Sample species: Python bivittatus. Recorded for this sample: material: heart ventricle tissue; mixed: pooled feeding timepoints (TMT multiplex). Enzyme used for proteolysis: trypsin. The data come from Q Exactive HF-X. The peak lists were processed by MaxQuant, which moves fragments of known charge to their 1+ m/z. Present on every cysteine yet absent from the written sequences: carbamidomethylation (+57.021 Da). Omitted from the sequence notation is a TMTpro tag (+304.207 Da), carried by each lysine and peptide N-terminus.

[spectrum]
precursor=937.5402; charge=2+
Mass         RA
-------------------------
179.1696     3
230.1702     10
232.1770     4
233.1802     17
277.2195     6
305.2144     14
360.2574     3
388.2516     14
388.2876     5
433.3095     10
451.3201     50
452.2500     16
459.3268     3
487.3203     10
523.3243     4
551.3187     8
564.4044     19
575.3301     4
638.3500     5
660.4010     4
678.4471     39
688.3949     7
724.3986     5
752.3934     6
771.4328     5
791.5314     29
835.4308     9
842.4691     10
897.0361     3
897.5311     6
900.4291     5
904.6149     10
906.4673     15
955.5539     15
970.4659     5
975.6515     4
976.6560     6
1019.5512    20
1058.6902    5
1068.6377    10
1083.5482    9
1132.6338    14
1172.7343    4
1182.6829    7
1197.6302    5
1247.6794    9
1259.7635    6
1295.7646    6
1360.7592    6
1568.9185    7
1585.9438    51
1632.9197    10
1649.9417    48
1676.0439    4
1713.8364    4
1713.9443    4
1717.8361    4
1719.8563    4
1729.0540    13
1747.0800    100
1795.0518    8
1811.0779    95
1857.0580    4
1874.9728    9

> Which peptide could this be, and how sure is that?
1) M[+15.9949]VSNM[+15.9949]AIINIK - very high, 99%

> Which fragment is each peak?
305.2144: intact tag
433.3095: y1-H2O
451.3201: y1
452.2500: b1
487.3203: b2-CH4SO
523.3243: a2
551.3187: b2
564.4044: y2
638.3500: b3
678.4471: y3
688.3949: b4-CH4SO
724.3986: a4
752.3934: b4
791.5314: y4
835.4308: b5-CH4SO
904.6149: y5
906.4673: b6-CH4SO
970.4659: b6
975.6515: y6
1019.5512: b7-CH4SO
1058.6902: y7-CH4SO
1083.5482: b7
1132.6338: b8-CH4SO
1172.7343: y8-CH4SO
1259.7635: y9-CH4SO

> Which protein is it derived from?
Alpha-2-macroglobulin (LOC103057914, A0A9F5J5F3), residues 1363 to 1373.